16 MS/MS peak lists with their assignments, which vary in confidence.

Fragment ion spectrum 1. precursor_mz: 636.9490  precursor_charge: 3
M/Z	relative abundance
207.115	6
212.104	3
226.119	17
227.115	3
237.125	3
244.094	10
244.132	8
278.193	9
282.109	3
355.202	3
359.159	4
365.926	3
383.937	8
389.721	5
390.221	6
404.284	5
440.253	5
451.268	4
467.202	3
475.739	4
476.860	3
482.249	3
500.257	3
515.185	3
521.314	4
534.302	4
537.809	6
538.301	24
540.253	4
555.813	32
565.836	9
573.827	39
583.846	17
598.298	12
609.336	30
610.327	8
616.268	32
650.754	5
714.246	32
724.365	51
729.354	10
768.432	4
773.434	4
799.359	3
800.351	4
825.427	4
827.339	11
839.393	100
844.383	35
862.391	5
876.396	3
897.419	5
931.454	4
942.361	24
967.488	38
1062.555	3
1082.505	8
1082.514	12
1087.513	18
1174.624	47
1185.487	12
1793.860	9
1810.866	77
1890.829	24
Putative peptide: SRS(ph)TSDLDKDDASYLR (prob. 0.40); SRSTS(ph)DLDKDDASYLR (prob. 0.30); SRST(ph)SDLDKDDASYLR (prob. 0.25)
The peaks do not settle the modification site.
Observed mass: 1907.825 Da
Identified fragments, assuming the first:
b2-17: 227.115
DK internal: 244.132
DKD internal: 359.159
y3: 451.268
y8-17^2: 475.739
y4: 538.301
y10^2: 598.298
y5: 609.336
b6-98: 616.268
b11^2: 650.754
b6: 714.246
y6: 724.365
b7-98: 729.354
b7: 827.339
y7: 839.393
b8-98: 844.383
b8: 942.361
y8: 967.488
y9: 1082.514
b10-98: 1087.513
b10: 1185.487

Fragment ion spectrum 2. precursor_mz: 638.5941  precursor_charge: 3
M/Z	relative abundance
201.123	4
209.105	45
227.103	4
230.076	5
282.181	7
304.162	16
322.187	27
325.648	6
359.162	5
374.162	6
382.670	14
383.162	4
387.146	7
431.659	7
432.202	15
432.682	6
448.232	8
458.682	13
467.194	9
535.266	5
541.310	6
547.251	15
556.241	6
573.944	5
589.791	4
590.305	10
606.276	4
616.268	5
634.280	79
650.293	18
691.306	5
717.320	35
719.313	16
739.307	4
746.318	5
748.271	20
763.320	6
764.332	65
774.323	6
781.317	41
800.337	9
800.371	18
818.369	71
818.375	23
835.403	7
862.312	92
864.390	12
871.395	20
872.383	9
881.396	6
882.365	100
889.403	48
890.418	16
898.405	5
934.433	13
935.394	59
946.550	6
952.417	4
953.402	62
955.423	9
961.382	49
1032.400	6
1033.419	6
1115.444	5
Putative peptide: AHLGS(ph)SDNVATM(ox)SNEER (prob. 0.55); AHLGSS(ph)DNVATM(ox)SNEER (prob. 0.45)
The peaks do not settle the modification site.
Observed mass: 1912.760 Da
Identified fragments, assuming the first:
b2: 209.105
DN internal: 230.076
y2: 304.162
b3: 322.187
b7-98^2: 325.648
b8-98^2: 382.670
b8^2: 431.659
b9-98^2: 432.202
y7-18^2: 432.682
b5-98: 448.232
b6-98: 535.266
y4: 547.251
y5-18: 616.268
y5: 634.280
b7-98: 650.293
y6-64: 717.320
b7: 748.271
b8-98: 764.332
y6: 781.317
y7-64: 818.369
b8: 862.312
y7: 882.365
y8-64: 889.403
y8-64+i: 890.418
b10-98: 934.433
y8-18: 935.394
y8: 953.402
b9: 961.382
b11-18: 1115.444

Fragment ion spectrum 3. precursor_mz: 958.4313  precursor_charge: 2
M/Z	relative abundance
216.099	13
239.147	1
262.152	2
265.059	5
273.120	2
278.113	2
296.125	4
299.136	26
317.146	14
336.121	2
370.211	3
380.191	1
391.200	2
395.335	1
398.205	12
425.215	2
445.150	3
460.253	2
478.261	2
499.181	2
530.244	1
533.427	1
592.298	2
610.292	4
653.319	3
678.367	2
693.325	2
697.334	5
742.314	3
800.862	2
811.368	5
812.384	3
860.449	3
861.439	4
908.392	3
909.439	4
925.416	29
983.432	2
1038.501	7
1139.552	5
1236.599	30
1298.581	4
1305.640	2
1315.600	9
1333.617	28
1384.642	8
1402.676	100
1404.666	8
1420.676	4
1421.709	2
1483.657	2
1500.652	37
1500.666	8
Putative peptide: SQTVPS(ph)PTINNSGQYSR (prob. 0.99)
Modifications: phosphorylation on S6; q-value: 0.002; Observed mass: 1914.848 Da; Stretches of unproven order: S1-Q2, P5-S6, G13-Q14, S16-R17
Identified fragments:
b2: 216.099
y2: 262.152
PS(ph) internal: 265.059
SGQ internal: 273.120
b3-18: 299.136
b3: 317.146
b4-18: 398.205
y3: 425.215
y5: 610.292
y12-98^2: 653.319
y6: 697.334
y13-17^2: 742.314
y7: 811.368
y7+i: 812.384
y8-17: 908.392
parent-98^2: 909.439
y8: 925.416
y9: 1038.501
y10: 1139.552
y11: 1236.599
y13-98: 1402.676
y13: 1500.652

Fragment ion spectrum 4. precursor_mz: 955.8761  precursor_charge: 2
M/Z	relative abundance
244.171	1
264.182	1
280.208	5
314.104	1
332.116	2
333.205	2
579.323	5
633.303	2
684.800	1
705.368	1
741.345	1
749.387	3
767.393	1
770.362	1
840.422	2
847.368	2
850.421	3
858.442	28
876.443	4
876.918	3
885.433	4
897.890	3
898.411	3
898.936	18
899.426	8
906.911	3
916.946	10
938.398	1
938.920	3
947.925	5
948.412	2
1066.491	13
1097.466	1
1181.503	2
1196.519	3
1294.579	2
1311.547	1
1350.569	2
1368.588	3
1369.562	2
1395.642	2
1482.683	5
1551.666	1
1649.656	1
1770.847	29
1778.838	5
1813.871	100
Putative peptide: ESDLGDVS(ph)EEHGEWNK (prob. 0.90)
Modifications: phosphorylation on S8; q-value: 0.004; Observed mass: 1909.738 Da; Stretches of unproven order: E1-D3, L4-E9, G12-K16
Identified fragments:
b3-18: 314.104
b3: 332.116
y5: 633.303
y12-98^2: 684.800
y13-98^2: 741.345
y6: 770.362
y7: 899.426
parent-98^2: 906.911
y9-98: 1097.466
y10-98: 1196.519
y11-98: 1311.547
y12-98: 1368.588

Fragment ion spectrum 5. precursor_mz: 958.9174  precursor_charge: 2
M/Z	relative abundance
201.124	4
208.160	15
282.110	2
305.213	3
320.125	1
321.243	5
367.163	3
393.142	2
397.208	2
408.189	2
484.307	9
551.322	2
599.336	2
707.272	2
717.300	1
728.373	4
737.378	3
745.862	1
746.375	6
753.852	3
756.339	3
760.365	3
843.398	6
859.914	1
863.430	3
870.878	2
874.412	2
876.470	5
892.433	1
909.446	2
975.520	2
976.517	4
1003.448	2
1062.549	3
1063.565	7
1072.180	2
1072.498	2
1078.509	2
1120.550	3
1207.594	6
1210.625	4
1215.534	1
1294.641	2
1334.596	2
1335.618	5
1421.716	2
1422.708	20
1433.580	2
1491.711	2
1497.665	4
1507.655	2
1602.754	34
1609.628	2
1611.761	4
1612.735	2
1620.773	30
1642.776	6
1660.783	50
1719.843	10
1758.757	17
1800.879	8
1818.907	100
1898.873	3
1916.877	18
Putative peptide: GTPGPDSSGSLGS(ph)GEFTGVK (prob. 0.80); GTPGPDSSGS(ph)LGSGEFTGVK (prob. 0.15)
The peaks do not settle the modification site.
Observed mass: 1915.820 Da
Identified fragments, assuming the first:
PGPD internal: 367.163
y5: 551.322
y7: 737.378
y16-98^2: 753.852
b9: 756.339
y9-98: 863.430
y18-18^2: 870.878
y10-98: 976.517
y11-98: 1063.565
y12-98: 1120.550
y13-98: 1207.594
y14-98: 1294.641
y15: 1507.655
y18-98: 1660.783
y18: 1758.757

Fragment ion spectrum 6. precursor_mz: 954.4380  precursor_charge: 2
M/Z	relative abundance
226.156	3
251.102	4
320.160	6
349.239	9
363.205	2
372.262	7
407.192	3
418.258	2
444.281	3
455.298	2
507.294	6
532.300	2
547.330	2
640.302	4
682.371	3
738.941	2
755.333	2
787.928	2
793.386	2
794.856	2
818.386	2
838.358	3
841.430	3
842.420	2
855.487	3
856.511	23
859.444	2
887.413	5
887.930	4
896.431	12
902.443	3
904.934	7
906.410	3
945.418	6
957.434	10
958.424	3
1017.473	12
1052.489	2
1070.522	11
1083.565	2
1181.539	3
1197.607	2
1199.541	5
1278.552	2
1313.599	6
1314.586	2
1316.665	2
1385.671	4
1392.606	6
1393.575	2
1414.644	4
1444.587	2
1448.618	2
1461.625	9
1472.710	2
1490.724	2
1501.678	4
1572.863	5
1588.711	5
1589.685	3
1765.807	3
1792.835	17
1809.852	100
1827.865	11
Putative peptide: GVYSSTNELTTDST(ph)PKK (prob. 0.80); GVYSSTNELTTDS(ph)TPKK (prob. 0.15)
The peaks do not settle the modification site.
Observed mass: 1906.861 Da
Identified fragments, assuming the first:
b3: 320.160
y3: 372.262
b4: 407.192
y4-98: 455.298
y5: 640.302
y6: 755.333
y14^2: 794.856
b8: 838.358
y8-98: 859.444
y8: 957.434
y8+i: 958.424
b10: 1052.489
y9: 1070.522
y10-18: 1181.539
y11: 1313.599
y11+i: 1314.586
y12-98: 1316.665
y12: 1414.644
y14-98: 1490.724
y13: 1501.678
y14: 1588.711

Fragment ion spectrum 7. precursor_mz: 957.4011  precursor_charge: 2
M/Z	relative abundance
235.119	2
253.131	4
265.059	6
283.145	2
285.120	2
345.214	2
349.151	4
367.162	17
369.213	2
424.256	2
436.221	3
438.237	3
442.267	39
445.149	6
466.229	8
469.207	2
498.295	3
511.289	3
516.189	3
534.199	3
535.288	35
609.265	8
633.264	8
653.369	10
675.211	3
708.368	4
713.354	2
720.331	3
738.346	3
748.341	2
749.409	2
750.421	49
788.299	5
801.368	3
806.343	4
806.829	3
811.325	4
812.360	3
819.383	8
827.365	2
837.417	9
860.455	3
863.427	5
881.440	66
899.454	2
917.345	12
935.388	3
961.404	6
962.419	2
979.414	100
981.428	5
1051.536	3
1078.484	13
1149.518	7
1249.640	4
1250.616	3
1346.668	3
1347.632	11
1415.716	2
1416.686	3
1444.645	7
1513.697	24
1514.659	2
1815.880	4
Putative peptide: SSQPS(ph)PTAVPASDS(ph)PPTK (prob. 0.98)
Modifications: phosphorylation on S5 and phosphorylation on S14; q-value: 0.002; Observed mass: 1912.788 Da; Stretches of unproven order: S1-Q3, P4-S5, P6-T7, P10-A11, S12-D13, P16-K18
Identified fragments:
PS(ph) internal: 265.059
b3-18: 285.120
y3: 345.214
PTAV internal: 369.213
y4-18: 424.256
y4: 442.267
b5-98: 469.207
y5-98: 511.289
PS(ph)PTA internal: 534.199
y5: 609.265
PS(ph)PTAV internal: 633.264
y7-98: 713.354
b8-98: 738.346
y15^2: 806.343
y7: 811.325
b9-98: 837.417
y9-98: 881.440
b9: 935.388
y9-18: 961.404
y9-18+i: 962.419
y9: 979.414
y11-98: 1051.536
y10: 1078.484
y11: 1149.518
y13-98: 1249.640
y13: 1347.632
y15-98: 1513.697

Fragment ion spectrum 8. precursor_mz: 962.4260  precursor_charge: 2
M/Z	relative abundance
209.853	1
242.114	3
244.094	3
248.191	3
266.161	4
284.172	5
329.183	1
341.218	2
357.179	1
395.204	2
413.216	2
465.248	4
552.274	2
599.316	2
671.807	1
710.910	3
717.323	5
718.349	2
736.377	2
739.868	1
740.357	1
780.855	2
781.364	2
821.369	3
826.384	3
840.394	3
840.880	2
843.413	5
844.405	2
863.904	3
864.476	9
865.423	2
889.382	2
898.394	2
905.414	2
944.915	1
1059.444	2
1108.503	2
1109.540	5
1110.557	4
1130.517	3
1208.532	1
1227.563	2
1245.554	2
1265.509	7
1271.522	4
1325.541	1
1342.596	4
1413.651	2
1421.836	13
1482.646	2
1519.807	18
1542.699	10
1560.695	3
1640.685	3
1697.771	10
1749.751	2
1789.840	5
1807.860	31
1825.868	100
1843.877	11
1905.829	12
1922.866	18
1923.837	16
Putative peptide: SPYGSRS(ph)PFEHSVEHK (prob. 0.80); SPYGS(ph)RSPFEHSVEHK (prob. 0.10)
The peaks do not settle the modification site.
Observed mass: 1922.837 Da
Identified fragments, assuming the first:
y2-18: 266.161
y2: 284.172
y3-18: 395.204
y3: 413.216
y5: 599.316
b7-98: 717.323
y6: 736.377
y13-98^2: 739.868
y13-98^2+i: 740.357
b15-98^2: 840.394
y7: 865.423
b15^2: 889.382
b9: 1059.444
y9: 1109.540
y9+i: 1110.557
b11-98: 1227.563
b11: 1325.541
b13-98: 1413.651
b14-98: 1542.699
b14: 1640.685
parent: 1923.837

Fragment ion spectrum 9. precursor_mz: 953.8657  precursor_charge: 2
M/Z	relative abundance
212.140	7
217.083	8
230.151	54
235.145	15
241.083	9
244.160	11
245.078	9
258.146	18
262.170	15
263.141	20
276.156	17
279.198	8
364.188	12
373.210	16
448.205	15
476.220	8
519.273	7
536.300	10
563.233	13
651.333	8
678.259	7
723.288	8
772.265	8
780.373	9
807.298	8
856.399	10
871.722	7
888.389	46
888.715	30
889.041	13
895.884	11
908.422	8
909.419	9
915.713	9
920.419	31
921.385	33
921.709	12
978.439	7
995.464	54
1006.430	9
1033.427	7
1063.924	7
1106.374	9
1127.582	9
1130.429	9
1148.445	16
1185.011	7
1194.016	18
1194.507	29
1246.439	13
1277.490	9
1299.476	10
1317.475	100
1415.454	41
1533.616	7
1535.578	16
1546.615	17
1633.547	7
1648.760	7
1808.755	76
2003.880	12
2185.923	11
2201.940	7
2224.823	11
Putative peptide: YVTKPNS(ph)DDEDDGDEK (prob. 0.99)
Modifications: phosphorylation on S7; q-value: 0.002; Observed mass: 1905.717 Da; Stretches of unproven order: Y1-V2, P5-D9, G13-D14, E15-K16
Identified fragments:
a2: 235.145
y2-18: 258.146
b2: 263.141
y2: 276.156
b3: 364.188
y4: 448.205
y5: 563.233
y6: 678.259
y13-98^2: 723.288
y7: 807.298
y10-98: 1106.374
y12-98: 1317.475
y12: 1415.454
b14-98: 1533.616
y14-98: 1546.615

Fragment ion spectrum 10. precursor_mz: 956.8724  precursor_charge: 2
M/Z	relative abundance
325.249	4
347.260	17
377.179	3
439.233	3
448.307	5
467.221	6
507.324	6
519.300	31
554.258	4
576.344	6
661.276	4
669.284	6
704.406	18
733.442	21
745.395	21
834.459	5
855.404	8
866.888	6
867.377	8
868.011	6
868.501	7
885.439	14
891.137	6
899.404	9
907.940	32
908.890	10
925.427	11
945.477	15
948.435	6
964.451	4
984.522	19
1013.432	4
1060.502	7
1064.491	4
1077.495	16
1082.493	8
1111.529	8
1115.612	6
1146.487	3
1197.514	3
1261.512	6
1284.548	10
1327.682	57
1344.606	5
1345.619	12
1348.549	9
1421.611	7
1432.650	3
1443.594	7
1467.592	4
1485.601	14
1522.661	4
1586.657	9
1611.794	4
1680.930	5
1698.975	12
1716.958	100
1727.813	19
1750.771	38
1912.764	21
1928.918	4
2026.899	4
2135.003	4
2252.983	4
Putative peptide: DLTHSDS(ph)ESSLHM(ox)SDR (prob. 0.85); none of these (prob. 0.15)
Modifications: phosphorylation on S7 and oxidation on M13; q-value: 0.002; Observed mass: 1911.730 Da; Stretches of unproven order: D1-H4, S7-E8, S9-L11, H12-M13, S14-R16
Identified fragments:
y3: 377.179
a4: 439.233
b4: 467.221
b5: 554.258
y5: 661.276
b6: 669.284
y8: 948.435
y10-98: 1146.487
y11-98: 1261.512
y12-98: 1348.549
y13-98: 1485.601
y14-98: 1586.657
parent: 1912.764

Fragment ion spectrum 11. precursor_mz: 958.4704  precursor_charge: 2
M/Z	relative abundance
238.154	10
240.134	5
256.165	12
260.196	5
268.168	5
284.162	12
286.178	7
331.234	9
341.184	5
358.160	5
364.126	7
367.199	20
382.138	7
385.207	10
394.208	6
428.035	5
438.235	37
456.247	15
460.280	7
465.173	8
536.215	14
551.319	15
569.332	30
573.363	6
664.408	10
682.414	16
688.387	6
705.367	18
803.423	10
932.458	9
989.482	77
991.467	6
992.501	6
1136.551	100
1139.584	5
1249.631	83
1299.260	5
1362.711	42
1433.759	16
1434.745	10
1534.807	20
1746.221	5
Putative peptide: S(ph)TITALLFGEDDLEALK (prob. 0.85); ST(ph)ITALLFGEDDLEALK (prob. 0.15)
The peaks do not settle the modification site.
Modifications: phosphorylation on S1; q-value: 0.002; Observed mass: 1914.926 Da; Stretches of unproven order: S1-I3, L16-K17
Identified fragments, assuming the first:
y2: 260.196
ITA-18 internal: 268.168
b3-98: 284.162
ITA internal: 286.178
y3: 331.234
DLE internal: 358.160
b3-18: 364.126
b3: 382.138
b4-98: 385.207
b5-98: 456.247
y4: 460.280
b4-18: 465.173
b5-18: 536.215
b6-98: 569.332
y5: 573.363
b7-98: 682.414
y6: 688.387
y7: 803.423
y8: 932.458
y9: 989.482
y10: 1136.551
y11: 1249.631
y12: 1362.711
y13: 1433.759
y13+i: 1434.745
y14: 1534.807

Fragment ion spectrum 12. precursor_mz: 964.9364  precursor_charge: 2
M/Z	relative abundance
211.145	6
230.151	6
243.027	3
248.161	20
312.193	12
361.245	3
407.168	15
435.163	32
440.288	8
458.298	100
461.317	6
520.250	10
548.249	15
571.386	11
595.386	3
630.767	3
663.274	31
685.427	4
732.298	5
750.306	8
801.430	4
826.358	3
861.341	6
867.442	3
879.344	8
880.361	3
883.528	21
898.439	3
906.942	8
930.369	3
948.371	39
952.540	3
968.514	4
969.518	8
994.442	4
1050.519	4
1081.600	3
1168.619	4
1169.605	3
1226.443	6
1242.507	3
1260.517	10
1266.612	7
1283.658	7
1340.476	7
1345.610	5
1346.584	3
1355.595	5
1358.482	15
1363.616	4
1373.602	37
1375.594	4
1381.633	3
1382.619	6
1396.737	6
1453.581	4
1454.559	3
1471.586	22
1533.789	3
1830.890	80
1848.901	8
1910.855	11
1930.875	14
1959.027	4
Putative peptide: (pyro)-QEGHLDSES(ph)PTNIPLTK (prob. 0.99)
Modifications: cyclisation to pyroglutamate on the N-terminus and phosphorylation on S9; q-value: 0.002; Observed mass: 1927.858 Da; Stretches of unproven order: Q1-H4, P10-T11, T16-K17
Identified fragments:
IP internal: 211.145
y2-18: 230.151
y2: 248.161
PLT internal: 312.193
y3: 361.245
a4: 407.168
b4: 435.163
y4-18: 440.288
y4: 458.298
a5: 520.250
b5: 548.249
y5: 571.386
b12-98^2: 630.767
b6: 663.274
y6: 685.427
b7-18: 732.298
b7: 750.306
b8-18: 861.341
b8: 879.344
b8+i: 880.361
y8: 883.528
b9-98: 948.371
y9-98: 952.540
y9: 1050.519
y10-98: 1081.600
y11-98: 1168.619
y11-98+i: 1169.605
b11-18: 1226.443
b12-98: 1260.517
y11: 1266.612
y12-98: 1283.658
b12-18: 1340.476
b12: 1358.482
y12-18: 1363.616
b13-98: 1373.602
y12: 1381.633
y13-98: 1396.737
b13-18: 1453.581
b13-17: 1454.559
b13: 1471.586
y14-98: 1533.789

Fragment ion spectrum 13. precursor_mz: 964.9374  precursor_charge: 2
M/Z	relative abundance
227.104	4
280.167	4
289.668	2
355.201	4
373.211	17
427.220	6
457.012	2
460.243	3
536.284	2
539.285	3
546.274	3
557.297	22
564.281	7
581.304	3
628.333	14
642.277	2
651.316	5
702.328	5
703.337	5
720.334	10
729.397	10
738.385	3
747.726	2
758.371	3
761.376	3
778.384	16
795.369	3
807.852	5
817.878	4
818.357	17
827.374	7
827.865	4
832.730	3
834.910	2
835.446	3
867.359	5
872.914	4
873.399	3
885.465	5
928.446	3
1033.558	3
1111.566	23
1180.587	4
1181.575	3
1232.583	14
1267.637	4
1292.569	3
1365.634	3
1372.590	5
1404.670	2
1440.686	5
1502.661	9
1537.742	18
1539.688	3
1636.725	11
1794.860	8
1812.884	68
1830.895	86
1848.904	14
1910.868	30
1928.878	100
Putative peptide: SPLEHSS(ph)PEKEAPSPEK (prob. 0.95)
Modifications: phosphorylation on S7; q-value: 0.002; Observed mass: 1927.860 Da; Stretches of unproven order: S1-P2, L3-E4, P8-E9, K10-E11, E16-K17
Identified fragments:
b3-18: 280.167
y3-18: 355.201
y3: 373.211
b4: 427.220
y4: 460.243
a5: 536.284
y5-18: 539.285
b5-18: 546.274
y5: 557.297
b5: 564.281
y6: 628.333
b11-18^2: 642.277
b6: 651.316
b7-98: 720.334
b15-98^2: 778.384
y14-17^2: 807.852
b15-18^2: 818.357
b15^2: 827.374
b15^2+i: 827.865
y15^2: 872.914
y8: 885.465
y10: 1111.566
y11-98: 1180.587
y11-98+i: 1181.575
y12-98: 1267.637
b12: 1372.590
y13-98: 1404.670
y13: 1502.661
b15-17: 1636.725
parent: 1928.878

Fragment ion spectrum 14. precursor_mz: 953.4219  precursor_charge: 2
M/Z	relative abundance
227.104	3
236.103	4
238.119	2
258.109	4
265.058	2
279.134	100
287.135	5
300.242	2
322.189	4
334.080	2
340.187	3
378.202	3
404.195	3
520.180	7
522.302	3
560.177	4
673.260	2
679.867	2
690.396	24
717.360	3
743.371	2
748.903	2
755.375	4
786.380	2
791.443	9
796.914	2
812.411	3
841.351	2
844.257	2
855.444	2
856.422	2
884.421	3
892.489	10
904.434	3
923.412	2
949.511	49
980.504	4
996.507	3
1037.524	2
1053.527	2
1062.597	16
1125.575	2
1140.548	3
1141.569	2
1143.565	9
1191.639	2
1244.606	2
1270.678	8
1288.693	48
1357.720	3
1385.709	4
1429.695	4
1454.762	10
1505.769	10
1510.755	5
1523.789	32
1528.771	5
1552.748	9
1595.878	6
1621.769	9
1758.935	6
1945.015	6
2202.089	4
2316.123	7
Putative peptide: VSS(ph)PS(ph)PELGTTPASIFR (prob. 0.85); VS(ph)SPS(ph)PELGTTPASIFR (prob. 0.10)
The peaks do not settle the modification site.
Modifications: phosphorylation on S3 and phosphorylation on S5; Observed mass: 1904.829 Da; Stretches of unproven order: V1-S3, P4-S5, P12-A13, S14-I15, F16-R17
Identified fragments, assuming the first:
PE internal: 227.104
S(ph)P internal: 265.058
y2: 322.189
PEL internal: 340.187
b5-98: 520.180
y4: 522.302
y6: 690.396
y7: 791.443
b7: 844.257
y8: 892.489
parent-98^2: 904.434
y9: 949.511
y10: 1062.597
y11: 1191.639
y12-18: 1270.678
y12: 1288.693
y13-98: 1357.720
y14-98: 1454.762
y14: 1552.748
y15-98: 1621.769

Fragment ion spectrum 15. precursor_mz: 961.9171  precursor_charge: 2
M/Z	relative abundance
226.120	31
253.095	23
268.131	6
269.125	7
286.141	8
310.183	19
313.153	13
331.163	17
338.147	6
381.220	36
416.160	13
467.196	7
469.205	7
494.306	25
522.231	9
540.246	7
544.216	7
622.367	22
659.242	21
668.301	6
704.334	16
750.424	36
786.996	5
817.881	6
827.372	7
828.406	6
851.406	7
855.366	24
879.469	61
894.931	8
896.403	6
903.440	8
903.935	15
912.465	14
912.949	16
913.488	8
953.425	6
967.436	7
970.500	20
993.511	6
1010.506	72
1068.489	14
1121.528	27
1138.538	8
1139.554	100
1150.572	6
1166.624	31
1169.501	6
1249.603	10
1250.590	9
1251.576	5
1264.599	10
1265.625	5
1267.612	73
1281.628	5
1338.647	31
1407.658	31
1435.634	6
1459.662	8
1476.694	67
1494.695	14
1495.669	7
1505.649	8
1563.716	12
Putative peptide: DHYQDPVPGITPSSS(ph)SR (prob. 0.40); DHYQDPVPGITPSSSS(ph)R (prob. 0.25); DHYQDPVPGIT(ph)PSSSSR (prob. 0.20); DHYQDPVPGITPSS(ph)SSR (prob. 0.10)
The peaks do not settle the modification site.
Observed mass: 1921.820 Da
Identified fragments, assuming the first:
b2: 253.095
TPS-18 internal: 268.131
TPS internal: 286.141
b3: 416.160
b4: 544.216
b5: 659.242
b13^2: 704.334
y15-17^2: 827.372
b7: 855.366
y10-98: 970.500
y10: 1068.489
y12-98: 1166.624
y12: 1264.599
b13: 1407.658
b14-18: 1476.694
b14: 1494.695
b15-98: 1563.716

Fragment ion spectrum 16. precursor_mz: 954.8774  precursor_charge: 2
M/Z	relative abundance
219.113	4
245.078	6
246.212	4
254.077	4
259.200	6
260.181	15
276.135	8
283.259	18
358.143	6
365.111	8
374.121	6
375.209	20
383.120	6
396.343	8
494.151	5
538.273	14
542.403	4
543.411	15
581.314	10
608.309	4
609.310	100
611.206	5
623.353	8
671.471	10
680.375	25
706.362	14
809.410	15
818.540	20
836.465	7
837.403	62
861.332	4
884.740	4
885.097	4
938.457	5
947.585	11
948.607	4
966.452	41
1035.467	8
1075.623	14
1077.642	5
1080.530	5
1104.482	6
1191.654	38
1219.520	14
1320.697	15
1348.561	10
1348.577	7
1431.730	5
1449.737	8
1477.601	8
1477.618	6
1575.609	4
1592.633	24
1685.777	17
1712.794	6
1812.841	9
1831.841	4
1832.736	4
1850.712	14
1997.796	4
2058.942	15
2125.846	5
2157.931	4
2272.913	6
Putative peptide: FAFS(ph)S(ph)EDEGVGPGPAGPK (prob. 0.90)
Modifications: phosphorylation on S4 and phosphorylation on S5; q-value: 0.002; Observed mass: 1907.740 Da; Stretches of unproven order: F1-A2, F3-E6, D7-E8, G9-V10, P12-K18
Identified fragments:
b2: 219.113
y7: 623.353
y8: 680.375
y10: 836.465
y12: 1080.530

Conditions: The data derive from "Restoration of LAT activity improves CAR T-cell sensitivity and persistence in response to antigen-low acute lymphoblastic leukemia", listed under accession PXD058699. The material is from Homo sapiens. Peptides were generated by digestion with trypsin. Mass spectrometer: Q Exactive HF-X. Where isotope peaks gave a fragment's charge, it was converted to its singly charged m/z.